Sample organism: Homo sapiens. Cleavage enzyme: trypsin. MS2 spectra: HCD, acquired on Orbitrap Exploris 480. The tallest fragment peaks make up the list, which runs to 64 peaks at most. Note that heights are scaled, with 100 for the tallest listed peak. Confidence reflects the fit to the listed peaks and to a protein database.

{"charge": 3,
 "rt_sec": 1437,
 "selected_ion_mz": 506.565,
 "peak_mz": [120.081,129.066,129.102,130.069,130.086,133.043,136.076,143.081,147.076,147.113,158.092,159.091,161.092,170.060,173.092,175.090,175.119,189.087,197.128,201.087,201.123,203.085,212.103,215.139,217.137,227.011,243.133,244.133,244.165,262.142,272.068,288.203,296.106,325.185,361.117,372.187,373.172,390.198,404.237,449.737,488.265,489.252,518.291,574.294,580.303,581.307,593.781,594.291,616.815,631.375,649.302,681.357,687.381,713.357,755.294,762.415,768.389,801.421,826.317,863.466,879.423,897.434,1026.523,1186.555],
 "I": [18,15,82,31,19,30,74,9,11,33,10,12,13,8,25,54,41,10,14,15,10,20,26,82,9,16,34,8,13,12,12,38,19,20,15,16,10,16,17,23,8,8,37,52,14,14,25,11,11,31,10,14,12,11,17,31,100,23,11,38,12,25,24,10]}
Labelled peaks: 147.113: y1 +K, 262.142: y2 +D, 390.198: y3 +Q, 518.291: y4 +K, 631.375: y5 +L, 762.415: y6 +M, 863.466: y7 +T, 1026.523: y8 +Y, 1186.555: y9 +C(+57.02), 593.781: y9++, 203.085: b2 +MA, 129.102: y1-H2O, 130.086: y1-NH3, 372.187: y3-H2O, 373.172: y3-NH3, 649.302: y10-H2O++, 175.090: a2, 361.117: AEC(+57.02) internal, 133.043: C(cam) immonium, 136.076: Y immonium
Candidate: MAEC(+57.02)YTMLKQDK (0.99)
Modifications: carbamidomethylation on C4
Backbone bonds with an ion: 10 of 11
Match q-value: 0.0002
Protein's organism: Homo sapiens